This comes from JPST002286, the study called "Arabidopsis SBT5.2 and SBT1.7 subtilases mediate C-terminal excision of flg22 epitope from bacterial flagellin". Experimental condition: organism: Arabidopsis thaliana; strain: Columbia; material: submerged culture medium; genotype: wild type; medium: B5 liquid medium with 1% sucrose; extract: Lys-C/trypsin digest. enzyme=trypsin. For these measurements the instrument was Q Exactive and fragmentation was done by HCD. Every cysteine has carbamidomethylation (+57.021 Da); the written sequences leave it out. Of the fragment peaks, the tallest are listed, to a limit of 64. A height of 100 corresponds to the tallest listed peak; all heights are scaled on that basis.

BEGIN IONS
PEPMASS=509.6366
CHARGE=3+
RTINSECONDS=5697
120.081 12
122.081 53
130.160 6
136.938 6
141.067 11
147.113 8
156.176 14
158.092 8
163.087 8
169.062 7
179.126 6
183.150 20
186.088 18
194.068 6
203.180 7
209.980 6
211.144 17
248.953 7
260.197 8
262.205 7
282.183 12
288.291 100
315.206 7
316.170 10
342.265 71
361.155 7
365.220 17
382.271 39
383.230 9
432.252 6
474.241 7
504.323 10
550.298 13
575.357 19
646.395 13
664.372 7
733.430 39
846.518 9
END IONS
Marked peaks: 147.113 -> y1 +K, 260.197 -> y2 +L, 504.323 -> y4 +ML, 575.357 -> y5 +A, 646.395 -> y6 +A, 733.430 -> y7 +S, 846.518 -> y8 +L, 186.088 -> b2 +AN, 169.062 -> b2-NH3, 550.298 -> b6-H2O, 664.372 -> b7-NH3, 158.092 -> a2, 282.183 -> internal-PLA, 316.170 -> internal-AML, 361.155 -> internal-SAAM, 383.230 -> internal-PLAT
Candidate sequences:
- ANPLATILSAAMLLK 0.99
Theoretical neutral mass: 1525.8902 Da; Precursor error: -1.4 ppm; Matched intensity: 31%; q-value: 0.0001; Measured neutral mass: 1525.888 Da; Residues whose order the peaks leave open: A1-N2, P3-I7, M12-L13